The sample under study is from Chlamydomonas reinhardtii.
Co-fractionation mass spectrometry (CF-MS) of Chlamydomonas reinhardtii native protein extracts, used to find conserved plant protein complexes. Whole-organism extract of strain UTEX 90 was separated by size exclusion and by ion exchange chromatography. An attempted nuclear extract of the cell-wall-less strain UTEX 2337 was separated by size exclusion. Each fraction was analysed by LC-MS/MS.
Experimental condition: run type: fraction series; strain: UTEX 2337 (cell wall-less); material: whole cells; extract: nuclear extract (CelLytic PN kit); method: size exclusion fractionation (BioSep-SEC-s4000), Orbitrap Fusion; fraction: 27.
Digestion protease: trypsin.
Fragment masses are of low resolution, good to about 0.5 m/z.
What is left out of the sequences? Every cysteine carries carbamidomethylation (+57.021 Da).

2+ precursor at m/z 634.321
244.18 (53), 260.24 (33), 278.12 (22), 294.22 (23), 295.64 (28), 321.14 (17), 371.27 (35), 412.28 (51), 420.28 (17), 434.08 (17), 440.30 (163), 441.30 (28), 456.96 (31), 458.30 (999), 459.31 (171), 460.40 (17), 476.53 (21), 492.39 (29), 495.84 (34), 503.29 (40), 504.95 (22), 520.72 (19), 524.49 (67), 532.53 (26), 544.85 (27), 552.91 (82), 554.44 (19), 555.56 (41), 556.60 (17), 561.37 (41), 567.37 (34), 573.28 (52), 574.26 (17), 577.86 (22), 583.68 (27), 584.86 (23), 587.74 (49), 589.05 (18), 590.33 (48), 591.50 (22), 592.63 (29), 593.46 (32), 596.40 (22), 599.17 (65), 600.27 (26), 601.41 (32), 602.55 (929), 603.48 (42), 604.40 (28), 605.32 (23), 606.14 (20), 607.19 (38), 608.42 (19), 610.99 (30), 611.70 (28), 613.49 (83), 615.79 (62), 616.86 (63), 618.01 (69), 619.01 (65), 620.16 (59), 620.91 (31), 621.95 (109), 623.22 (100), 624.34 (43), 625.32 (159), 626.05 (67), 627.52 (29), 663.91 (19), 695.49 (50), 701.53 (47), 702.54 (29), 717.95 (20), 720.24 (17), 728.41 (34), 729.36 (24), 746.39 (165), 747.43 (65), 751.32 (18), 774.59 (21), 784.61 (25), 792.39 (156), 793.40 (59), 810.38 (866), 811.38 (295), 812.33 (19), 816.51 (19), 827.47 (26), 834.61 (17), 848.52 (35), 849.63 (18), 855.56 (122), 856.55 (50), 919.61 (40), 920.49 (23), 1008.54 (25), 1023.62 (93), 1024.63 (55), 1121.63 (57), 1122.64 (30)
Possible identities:
* YGGAAM[Oxidation]KDPTLK	confident, 99%
PTMs: oxidation on M6 | Explained intensity: 45% | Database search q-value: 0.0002 | Protein match: acetylglutamate kinase (CHLRE_01g015000v5, A8HPI1) | Location: 86-97 | Observed mass: 1266.627 Da | Residues whose order the peaks leave open: P9-T10
Peak identities: 458.30 (y4+), 573.28 (y5+), 701.53 (y6+), 848.52 (y7+), 919.61 (y8+), 552.91 (y11++), 278.12 (b3+), 567.37 (b6+), 810.38 (b8+), 1008.54 (b10+), 1121.63 (b11+), 440.30 (y4-H2O+), 792.39 (b8-H2O+), 625.32 (p-H2O++), 459.31 (y4+ isotope), 574.26 (y5+ isotope), 811.38 (b8+ isotope), 849.63 (y7+ isotope), 920.49 (y8+ isotope), 1122.64 (b11+ isotope)